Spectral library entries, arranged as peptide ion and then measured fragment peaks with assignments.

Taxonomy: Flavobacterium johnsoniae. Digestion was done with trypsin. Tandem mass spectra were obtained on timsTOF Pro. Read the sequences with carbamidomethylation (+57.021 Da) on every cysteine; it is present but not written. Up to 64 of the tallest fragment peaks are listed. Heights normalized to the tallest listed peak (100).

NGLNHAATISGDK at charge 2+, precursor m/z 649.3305
(285.158 3) = b3+
(286.162 4)
(361.161 1)
(388.154 3)
(392.207 5)
(399.200 2) = b4+
(400.198 1)
(402.139 2)
(406.196 9) = y4+
(420.202 4)
(468.717 4)
(485.778 4)
(488.238 4)
(494.275 5)
(497.173 2)
(507.757 4)
(520.225 2)
(526.180 3)
(538.264 2)
(567.260 3)
(574.278 5)
(581.296 3)
(593.304 5)
(596.788 4)
(607.292 6) = b6+
(608.305 4)
(620.330 1) = y6+
(631.807 7)
(634.331 3)
(639.802 5)
(640.824 10) = prec-NH3++
(641.310 20)
(643.043 1)
(643.300 3)
(651.299 23)
(679.339 3)
(681.313 4)
(751.388 3)
(761.361 2) = b8-H2O+
(762.401 2) = y8+
(781.371 2)
(802.385 3)
(817.409 3)
(857.448 3)
(861.482 5)
(867.385 2)
(877.385 3)
(881.447 2) = y9-H2O+
(894.461 3)
(899.451 4) = y9+
(963.446 3)
(979.456 3)
(982.511 1)
(998.529 2)
(1002.496 3)
(1006.511 2)
(1013.505 11) = y10+
(1067.569 3)
(1077.507 5)
(1170.480 2)
(1170.551 2)
(1297.649 100) = prec+
P(correct): 0.99